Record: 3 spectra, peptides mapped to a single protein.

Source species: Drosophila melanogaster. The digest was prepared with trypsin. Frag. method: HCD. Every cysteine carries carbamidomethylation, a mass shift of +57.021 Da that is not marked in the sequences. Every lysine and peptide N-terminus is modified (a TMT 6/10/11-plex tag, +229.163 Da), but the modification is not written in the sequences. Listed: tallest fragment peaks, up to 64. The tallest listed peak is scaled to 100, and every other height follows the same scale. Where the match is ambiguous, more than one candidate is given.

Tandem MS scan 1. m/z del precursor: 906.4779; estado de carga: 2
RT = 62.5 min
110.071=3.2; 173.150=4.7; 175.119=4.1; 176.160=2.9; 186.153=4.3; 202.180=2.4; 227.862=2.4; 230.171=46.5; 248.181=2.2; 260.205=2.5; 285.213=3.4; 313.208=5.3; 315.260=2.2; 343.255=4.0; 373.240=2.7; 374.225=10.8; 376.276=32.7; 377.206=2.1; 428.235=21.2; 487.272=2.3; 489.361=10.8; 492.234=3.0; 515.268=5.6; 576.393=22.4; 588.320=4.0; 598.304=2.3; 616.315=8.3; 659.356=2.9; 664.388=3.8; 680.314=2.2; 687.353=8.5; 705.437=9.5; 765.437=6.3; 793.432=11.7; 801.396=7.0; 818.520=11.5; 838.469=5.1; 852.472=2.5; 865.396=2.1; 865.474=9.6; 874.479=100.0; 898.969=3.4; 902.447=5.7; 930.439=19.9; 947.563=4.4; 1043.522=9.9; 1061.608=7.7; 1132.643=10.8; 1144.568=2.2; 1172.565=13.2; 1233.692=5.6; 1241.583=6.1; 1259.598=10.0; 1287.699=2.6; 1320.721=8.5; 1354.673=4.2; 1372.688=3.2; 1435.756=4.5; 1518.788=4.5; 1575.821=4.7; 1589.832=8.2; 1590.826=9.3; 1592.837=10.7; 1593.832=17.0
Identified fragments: {"376.276": "y1 +K", "489.361": "y2 +I", "576.393": "y3 +S", "705.437": "y4 +E", "818.520": "y5 +L", "947.563": "y6 +E", "1061.608": "y7 +N", "1132.643": "y8 +A", "1233.692": "y9 +T", "1320.721": "y10 +S", "1435.756": "y11 +D", "377.206": "b1 +M[Oxidation]", "492.234": "b2 +D", "680.314": "b4 +ST", "865.396": "b6 +AN", "428.235": "b2-CH4SO", "515.268": "b3-CH4SO", "616.315": "b4-CH4SO", "687.353": "b5-CH4SO", "801.396": "b6-CH4SO", "930.439": "b7-CH4SO", "1043.522": "b8-CH4SO", "1172.565": "b9-CH4SO", "1259.598": "b10-CH4SO", "1372.688": "b11-CH4SO", "874.479": "precursor-CH4SO²⁺", "230.171": "cleaved tag"}
Candidates:
#1 M[Oxidation]DSTANELESIK (prob. 99%)

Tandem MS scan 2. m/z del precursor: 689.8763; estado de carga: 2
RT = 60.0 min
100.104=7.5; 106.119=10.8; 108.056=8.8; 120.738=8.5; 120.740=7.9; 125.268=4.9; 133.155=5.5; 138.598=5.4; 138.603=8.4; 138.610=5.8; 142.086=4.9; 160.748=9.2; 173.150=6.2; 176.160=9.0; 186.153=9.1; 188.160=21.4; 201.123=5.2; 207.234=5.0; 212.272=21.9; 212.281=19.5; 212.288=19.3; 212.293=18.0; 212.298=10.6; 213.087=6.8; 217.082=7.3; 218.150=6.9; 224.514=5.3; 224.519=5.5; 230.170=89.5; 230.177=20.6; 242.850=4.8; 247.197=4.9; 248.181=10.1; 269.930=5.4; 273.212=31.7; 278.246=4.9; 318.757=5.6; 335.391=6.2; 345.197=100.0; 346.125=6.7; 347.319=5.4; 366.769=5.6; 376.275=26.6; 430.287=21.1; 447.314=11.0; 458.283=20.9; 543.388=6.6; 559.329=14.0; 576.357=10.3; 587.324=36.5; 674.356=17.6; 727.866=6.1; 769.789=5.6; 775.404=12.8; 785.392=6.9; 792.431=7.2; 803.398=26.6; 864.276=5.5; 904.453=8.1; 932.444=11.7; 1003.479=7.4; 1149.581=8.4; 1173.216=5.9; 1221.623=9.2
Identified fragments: {"376.275": "y1 +K", "447.314": "y2 +A", "576.357": "y3 +E", "792.431": "y5 +SE", "345.197": "b1 +D", "458.283": "b2 +L", "587.324": "b3 +E", "674.356": "b4 +S", "803.398": "b5 +E", "932.444": "b6 +E", "1003.479": "b7 +A", "775.404": "y5-NH3", "904.453": "y6-NH3", "785.392": "b5-H2O", "430.287": "a2", "559.329": "a3", "346.125": "internal-ESE", "230.170": "cleaved tag"}
Candidates:
#1 DLESEEAK (prob. 99%)

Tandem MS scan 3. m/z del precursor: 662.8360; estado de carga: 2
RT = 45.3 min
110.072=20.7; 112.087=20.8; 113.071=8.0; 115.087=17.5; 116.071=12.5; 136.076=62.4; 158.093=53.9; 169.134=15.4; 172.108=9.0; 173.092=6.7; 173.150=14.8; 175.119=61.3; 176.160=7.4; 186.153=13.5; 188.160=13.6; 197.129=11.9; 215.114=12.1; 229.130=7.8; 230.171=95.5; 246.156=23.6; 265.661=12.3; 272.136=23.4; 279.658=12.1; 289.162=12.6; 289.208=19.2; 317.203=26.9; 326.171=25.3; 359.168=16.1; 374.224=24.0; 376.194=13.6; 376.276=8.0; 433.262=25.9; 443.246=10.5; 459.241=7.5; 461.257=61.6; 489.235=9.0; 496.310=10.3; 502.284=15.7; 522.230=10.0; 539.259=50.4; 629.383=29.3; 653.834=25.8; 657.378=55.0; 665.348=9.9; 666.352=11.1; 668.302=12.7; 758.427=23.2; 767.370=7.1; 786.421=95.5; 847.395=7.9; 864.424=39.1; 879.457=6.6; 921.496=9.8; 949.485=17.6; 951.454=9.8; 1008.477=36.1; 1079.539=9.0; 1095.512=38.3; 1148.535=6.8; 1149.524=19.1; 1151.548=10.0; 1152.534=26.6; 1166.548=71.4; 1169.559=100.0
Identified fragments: {"175.119": "y1 +R", "289.162": "y3 +GG", "376.194": "y4 +S", "539.259": "y5 +Y", "668.302": "y6 +E", "767.370": "y7 +V", "864.424": "y8 +P", "951.454": "y9 +S", "1008.477": "y10 +G", "317.203": "b1 +S", "374.224": "b2 +G", "461.257": "b3 +S", "657.378": "b5 +PV", "786.421": "b6 +E", "949.485": "b7 +Y", "158.093": "y1-NH3", "215.114": "y2-NH3", "272.136": "y3-NH3", "359.168": "y4-NH3", "522.230": "y5-NH3", "847.395": "y8-NH3", "443.246": "b3-H2O", "289.208": "a1", "433.262": "a3", "629.383": "a5", "758.427": "a6", "921.496": "a7", "653.834": "precursor-H2O²⁺", "169.134": "internal-PV-CO", "197.129": "internal-PV", "326.171": "internal-PVE", "489.235": "internal-PVEY", "112.087": "Imm-R-NH3", "136.076": "Imm-Y", "230.171": "cleaved tag"}
Candidates:
#1 SGSPVEYSGGR (prob. 99%)

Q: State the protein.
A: Protein disulfide-isomerase (Pdi, P54399).

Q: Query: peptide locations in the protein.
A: SGSPVEYSGGR (110-120), DLESEEAK (163-170), MDSTANELESIK (425-436).

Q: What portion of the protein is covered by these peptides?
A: They account for 31 of the protein's 496 residues (6%).